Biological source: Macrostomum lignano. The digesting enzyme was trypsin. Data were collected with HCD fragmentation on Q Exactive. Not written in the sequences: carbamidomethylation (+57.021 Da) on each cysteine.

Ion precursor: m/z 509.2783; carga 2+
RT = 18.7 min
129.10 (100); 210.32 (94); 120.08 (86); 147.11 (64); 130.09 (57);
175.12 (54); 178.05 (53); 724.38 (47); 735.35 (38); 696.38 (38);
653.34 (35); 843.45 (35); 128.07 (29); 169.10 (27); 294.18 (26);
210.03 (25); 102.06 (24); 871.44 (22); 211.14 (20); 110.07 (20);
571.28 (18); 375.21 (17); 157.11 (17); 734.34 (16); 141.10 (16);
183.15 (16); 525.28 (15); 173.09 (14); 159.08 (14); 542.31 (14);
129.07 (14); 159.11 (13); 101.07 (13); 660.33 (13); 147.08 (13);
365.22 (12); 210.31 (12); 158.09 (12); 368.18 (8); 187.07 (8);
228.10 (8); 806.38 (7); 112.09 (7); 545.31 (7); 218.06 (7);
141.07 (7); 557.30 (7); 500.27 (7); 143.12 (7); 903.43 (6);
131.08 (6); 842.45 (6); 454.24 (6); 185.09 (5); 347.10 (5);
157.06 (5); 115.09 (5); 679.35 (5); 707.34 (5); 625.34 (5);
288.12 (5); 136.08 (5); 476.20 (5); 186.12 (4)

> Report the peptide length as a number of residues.
9 residues long.

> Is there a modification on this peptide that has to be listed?
No modification to report.

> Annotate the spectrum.
y1 +K at 147.11 | y2 +F at 294.18 | y3 +A at 365.22 | b4 at 454.24 | b5 +A at 525.28 | b6 +Q at 653.34 | b7 +A at 724.38 | b8 +F at 871.44 | y1-H2O at 129.10 | y1-NH3 at 130.09 | b7-NH3 at 707.34 | a6 at 625.34 | a7 at 696.38 | a8 at 843.45 | precursor-H2O^2 at 500.27 | Imm-Q at 101.07 | Imm-E at 102.06 | Imm-R-NH3 at 112.09 | Imm-F at 120.08

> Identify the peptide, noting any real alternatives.
RPAEAQAFK [99%]

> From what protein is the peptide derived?
Uncharacterized protein (BOX15_Mlig021811g1, A0A267E271), residues 288 to 296 (not unique: other genes encoding it, 1).

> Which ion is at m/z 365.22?
You are looking at y3 at m/z 365.22, which corresponds to the last 3 residues (AFK), charge 1+.

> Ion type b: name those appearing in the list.
b4, b5, b6, b7 and b8.

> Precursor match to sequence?
That is an error of +1.7 ppm, since the calculated m/z is 509.2774.